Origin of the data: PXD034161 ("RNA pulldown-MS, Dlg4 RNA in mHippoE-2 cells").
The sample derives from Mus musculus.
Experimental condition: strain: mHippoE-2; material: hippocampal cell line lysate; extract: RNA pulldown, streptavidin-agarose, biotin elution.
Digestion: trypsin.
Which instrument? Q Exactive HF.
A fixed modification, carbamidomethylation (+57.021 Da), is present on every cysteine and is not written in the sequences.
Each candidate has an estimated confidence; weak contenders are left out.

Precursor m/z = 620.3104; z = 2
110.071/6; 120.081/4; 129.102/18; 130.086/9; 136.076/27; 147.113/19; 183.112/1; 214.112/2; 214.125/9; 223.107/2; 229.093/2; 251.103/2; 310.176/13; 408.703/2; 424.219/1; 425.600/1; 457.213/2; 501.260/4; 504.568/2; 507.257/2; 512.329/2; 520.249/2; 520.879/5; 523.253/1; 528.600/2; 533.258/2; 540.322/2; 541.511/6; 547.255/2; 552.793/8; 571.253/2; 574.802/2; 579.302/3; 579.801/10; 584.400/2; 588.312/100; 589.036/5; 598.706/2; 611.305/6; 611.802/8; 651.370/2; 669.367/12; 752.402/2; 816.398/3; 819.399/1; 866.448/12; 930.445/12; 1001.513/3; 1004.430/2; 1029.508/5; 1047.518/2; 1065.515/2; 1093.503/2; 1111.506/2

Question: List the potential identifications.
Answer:
  LGNRVEM(+15.99)NYK [99%]

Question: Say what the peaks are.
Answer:
  129.102 y1-18
  130.086 y1-17
  136.076 immonium Y
  147.113 y1
  310.176 y2
  408.703 b7^2
  424.219 y3
  457.213 b8-17^2
  507.257 y4-64
  512.329 a5
  540.322 b5
  547.255 b9^2
  571.253 y4
  588.312 prec-64^2
  611.305 prec-18^2
  611.802 prec-17^2
  669.367 b6
  752.402 b7-64
  816.398 b7
  866.448 b8-64
  930.445 b8
  1029.508 b9-64
  1065.515 a9
  1093.503 b9

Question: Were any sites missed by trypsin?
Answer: 1 in total, after R4.

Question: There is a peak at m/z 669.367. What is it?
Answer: Identity of m/z 669.367: b6 - the first 6 residues (LGNRVE), charge 1+.